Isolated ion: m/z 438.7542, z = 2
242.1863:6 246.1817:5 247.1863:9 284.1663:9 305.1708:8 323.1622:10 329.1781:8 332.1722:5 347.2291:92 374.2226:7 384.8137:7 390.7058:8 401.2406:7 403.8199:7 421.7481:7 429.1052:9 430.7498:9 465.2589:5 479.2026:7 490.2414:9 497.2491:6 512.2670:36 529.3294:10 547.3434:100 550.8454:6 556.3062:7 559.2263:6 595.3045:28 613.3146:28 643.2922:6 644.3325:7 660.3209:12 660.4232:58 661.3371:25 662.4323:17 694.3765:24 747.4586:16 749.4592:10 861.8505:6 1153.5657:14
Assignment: ESLK[Lactyl]TVK
Confidence in the match: medium
Next best: none
Observed mass: 875.494 Da
Peak annotations: 246.1817 -> y2 | 347.2291 -> y3 | 401.2406 -> internal SLK[Lactyl] | 512.2670 -> b4-H2O | 529.3294 -> y4-H2O | 547.3434 -> y4 | 613.3146 -> b5-H2O | 660.4232 -> y5 | 747.4586 -> y6

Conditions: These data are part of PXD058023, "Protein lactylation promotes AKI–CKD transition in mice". Organism: Mus musculus. Conditions of this sample: material: kidney. The proteins were cleaved with trypsin. MS instrument: timsTOF Pro. The peak lists were processed by MaxQuant, which moves fragments of known charge to their 1+ m/z.